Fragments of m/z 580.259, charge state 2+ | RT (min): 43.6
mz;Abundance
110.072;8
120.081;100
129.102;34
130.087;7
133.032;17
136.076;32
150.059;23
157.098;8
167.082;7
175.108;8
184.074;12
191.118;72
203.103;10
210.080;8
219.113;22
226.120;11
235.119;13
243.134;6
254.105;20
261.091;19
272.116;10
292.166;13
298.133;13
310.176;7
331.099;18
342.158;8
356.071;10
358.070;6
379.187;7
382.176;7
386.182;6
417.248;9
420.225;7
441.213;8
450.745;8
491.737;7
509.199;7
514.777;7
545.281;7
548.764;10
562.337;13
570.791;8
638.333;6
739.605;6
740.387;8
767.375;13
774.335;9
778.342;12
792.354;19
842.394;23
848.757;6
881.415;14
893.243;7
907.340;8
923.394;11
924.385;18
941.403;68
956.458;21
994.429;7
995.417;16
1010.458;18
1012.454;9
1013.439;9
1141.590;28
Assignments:
120.081 → immonium F
191.118 → a2
941.403 → y7
136.076 → immonium Y
150.059 → y1
219.113 → b2
261.091 → y2-18
924.385 → y7-17
1010.458 → b8
995.417 → y8-17
881.415 → b7
292.166 → YK internal
767.375 → b6
778.342 → y6
923.394 → y7-18
1012.454 → y8
441.213 → b7^2
994.429 → y8-18
382.176 → b3
420.225 → YKQ internal
638.333 → b5
Sequences that fit:
#1 FAYKQENEM (confidence 0.99)
Chemical formula: C51H74N12O17S
Theoretical neutral mass: 1158.5016 Da
Matched intensity: 51%
Bond coverage: 7 of 8
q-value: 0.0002
Order not shown by the fragments: K4-Q5

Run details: Sample organism: Homo sapiens. The sample: material: primary tumor tissue (large intestine); clinical group: colorectal adenocarcinoma; extract: HLA class I peptides (W6/32 immunoprecipitation). Prep note: protease digestion skipped. The measurements were made on Orbitrap Ascend.